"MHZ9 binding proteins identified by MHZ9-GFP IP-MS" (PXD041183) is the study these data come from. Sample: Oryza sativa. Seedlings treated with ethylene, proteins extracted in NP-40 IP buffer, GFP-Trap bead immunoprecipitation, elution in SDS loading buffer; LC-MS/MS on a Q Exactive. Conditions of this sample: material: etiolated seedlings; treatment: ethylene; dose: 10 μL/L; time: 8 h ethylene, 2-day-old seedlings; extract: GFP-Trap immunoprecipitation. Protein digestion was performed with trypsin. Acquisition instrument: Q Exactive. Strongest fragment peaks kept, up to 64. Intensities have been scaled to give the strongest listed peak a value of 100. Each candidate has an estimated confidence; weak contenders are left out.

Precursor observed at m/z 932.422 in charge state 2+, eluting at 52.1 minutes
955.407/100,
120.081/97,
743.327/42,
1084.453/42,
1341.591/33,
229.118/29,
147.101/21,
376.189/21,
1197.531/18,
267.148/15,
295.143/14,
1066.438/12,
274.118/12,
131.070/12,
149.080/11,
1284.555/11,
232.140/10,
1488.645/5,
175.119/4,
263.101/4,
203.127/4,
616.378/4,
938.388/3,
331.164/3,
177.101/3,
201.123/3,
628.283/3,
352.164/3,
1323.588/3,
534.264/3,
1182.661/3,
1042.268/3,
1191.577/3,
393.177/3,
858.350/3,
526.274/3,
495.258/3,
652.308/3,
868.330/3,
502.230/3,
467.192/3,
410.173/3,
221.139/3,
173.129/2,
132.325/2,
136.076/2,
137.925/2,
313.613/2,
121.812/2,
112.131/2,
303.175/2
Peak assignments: 120.08 [immonium F], 175.12 [y1], 201.12 [a2], 229.12 [b2], 232.14 [y2], 263.10 [DF internal], 267.15 [FF-CO internal], 295.14 [FF internal], 352.16 [FFG internal], 376.19 [b3], 410.17 [DFF internal], 467.19 [DFFG internal], 526.27 [y4], 743.33 [y6], 858.35 [y7], 938.39 [y8-NH3], 955.41 [y8], 1066.44 [y9-H2O], 1084.45 [y9], 1197.53 [y10], 1284.56 [y11], 1323.59 [y12-H2O], 1341.59 [y12], 1488.65 [y13]
Proposed sequence: LDFFGSIEPDGC[+57.0215]FFGR [0.99]
Elemental formula: C86H118N20O25S | Cleavages seen: 12 of 15 | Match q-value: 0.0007 | Measured neutral mass: 1862.829 Da